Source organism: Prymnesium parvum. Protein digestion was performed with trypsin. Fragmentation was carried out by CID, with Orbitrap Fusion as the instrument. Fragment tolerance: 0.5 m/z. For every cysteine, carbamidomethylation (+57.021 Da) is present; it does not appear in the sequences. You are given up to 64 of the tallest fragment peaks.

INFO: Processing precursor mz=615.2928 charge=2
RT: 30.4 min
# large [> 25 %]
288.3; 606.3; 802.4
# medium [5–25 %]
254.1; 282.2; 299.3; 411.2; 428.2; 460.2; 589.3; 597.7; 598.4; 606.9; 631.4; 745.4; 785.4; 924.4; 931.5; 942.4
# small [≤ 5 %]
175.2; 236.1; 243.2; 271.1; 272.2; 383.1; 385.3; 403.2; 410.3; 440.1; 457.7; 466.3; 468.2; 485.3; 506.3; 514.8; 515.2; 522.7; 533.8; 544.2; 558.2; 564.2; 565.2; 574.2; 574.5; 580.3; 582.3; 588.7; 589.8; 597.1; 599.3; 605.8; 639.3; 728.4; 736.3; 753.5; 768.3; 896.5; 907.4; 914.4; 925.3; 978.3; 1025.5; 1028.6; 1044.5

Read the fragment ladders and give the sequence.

The neutral mass is 1228.571 Da for the 2+ precursor at m/z 615.2928.

y series from the C-terminal end, starting value H2O + H+ (19.018):
y1 175.2: +156.2 = R
y2 288.3: +113.1 = L/I
y3 403.2: +114.9 = D
y4 460.2: +57.0 = G
y5 574.5: +114.3 = N
y6 631.4: +56.9 = G
y7 745.4: +114.0 = N
y8 802.4: +57.0 = G
y9 931.5: +129.1 = E
y10 1044.5: +113.0 = L/I
Between the last y ion and the whole peptide (MH+): 185.1 = a gap consistent with A + N, or G + K/Q

b series, N-terminal residue first, counted from a proton (1.007):
b ion 299.3: +298.3 = a gap, left open
b ion 428.2: +128.9 = E
b ion 942.4: +514.2 = a gap, left open
Remaining mass between the last b ion and MH+ - H2O: 269.2 = a gap consistent with L/I + R

Together the steps give [gap 185.1]LEGNGNGDLR, with each open stretch written as its mass. L is written for L/I.

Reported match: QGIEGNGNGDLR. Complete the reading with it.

185.1: QG, 185.080 by calculation
Peptide mass: 1228.580 Da (calculated).

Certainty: 99%
Annotation: y1 = 175.2, b3-NH3 = 282.2, y2 = 288.3, b3 = 299.3, y3 = 403.2, b4-H2O = 410.3, b4-NH3 = 411.2, b4 = 428.2, y4 = 460.2, y9++ = 466.3, b5-NH3 = 468.2, y5 = 574.5, b6-NH3 = 582.3, prec-H2O++ = 606.3, y6 = 631.4, y7 = 745.4, b8-NH3 = 753.5, y8-NH3 = 785.4, y8 = 802.4, b10-H2O = 924.4, y9 = 931.5, b10 = 942.4, y10 = 1044.5